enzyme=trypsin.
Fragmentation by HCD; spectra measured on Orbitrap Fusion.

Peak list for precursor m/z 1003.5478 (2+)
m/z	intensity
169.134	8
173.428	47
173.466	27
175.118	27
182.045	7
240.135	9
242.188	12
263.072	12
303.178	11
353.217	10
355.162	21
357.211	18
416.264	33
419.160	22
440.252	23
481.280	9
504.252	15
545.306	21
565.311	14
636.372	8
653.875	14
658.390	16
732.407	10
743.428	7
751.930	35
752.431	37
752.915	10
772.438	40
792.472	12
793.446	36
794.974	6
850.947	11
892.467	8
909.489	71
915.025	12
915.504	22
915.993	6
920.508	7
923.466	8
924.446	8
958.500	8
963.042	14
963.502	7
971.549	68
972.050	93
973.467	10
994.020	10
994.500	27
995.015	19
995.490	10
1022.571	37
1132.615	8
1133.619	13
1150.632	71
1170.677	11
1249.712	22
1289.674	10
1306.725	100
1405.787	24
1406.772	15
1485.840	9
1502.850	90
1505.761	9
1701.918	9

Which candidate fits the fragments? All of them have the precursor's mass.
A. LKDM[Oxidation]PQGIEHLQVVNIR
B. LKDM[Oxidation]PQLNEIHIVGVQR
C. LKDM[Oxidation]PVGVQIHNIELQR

C, which is LKDM[Oxidation]PVGVQIHNIELQR. Matched ions (b and y): 8 for A, 8 for B and 18 for C.

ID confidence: 0.99
Fragment ions: 1306.73 y(11), 972.05 precursor-CH4SO++ iso1, 1502.85 y(13), 1150.63 y(9), 909.49 y(7), 971.55 precursor-CH4SO++, 772.44 y(6), 752.43 y(13)++ iso1, 1022.57 y(8), 751.93 y(13)++, 416.26 y(3), 175.12 y(1), 1405.79 y(12), 440.25 b(4)-CH4SO, 1249.71 y(10), 545.31 y(4), 995.02 precursor-NH3++, 357.21 b(3), 658.39 y(5), 504.25 b(4), 653.88 y(11)++, 1133.62 y(9)-NH3, 242.19 b(2), 263.07 DM[Oxidation] internal, 303.18 y(2), 1289.67 y(11)-NH3, 353.22 PVGV internal, 1485.84 y(13)-NH3, 481.28 PVGVQ internal, 636.37 b(6)-CH4SO, 1132.62 y(9)-H2O, 892.47 y(7)-NH3